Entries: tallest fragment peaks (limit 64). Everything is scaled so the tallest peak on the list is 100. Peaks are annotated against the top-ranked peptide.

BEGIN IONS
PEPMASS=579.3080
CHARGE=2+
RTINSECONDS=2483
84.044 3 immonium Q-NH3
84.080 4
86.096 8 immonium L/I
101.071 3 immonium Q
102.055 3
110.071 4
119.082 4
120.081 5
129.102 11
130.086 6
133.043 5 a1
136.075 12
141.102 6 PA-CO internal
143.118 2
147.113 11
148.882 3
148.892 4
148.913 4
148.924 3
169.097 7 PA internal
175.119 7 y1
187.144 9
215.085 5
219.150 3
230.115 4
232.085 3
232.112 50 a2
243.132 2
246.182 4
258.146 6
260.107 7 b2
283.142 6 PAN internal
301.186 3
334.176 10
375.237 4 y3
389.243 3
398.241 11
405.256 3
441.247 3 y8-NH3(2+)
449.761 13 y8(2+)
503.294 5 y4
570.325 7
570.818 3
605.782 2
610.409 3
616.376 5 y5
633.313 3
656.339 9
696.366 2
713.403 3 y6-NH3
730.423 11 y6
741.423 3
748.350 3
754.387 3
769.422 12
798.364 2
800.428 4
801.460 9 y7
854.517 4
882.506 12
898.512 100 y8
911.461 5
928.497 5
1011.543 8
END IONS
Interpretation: C(+57.02)VPANLQSIR
Confidence in the match: 99%
Close rivals: none in contention
Modifications: carbamidomethylation on C1; Calculated mass: 1156.6023 Da; Explained intensity: 52%; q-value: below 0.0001; Protein: Pre-rRNA processing protein (TGME49_225125, S8GF05); Location: 2798-2807; Order taken from the database: C1-V2, S8-I9

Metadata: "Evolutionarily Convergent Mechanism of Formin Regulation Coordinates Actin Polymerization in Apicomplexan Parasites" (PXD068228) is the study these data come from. The sample is from Toxoplasma gondii ME49. Sample conditions: strain: ME49; extract: in-gel tryptic digest. The enzyme used for digestion was trypsin. The spectra were recorded on Orbitrap Eclipse.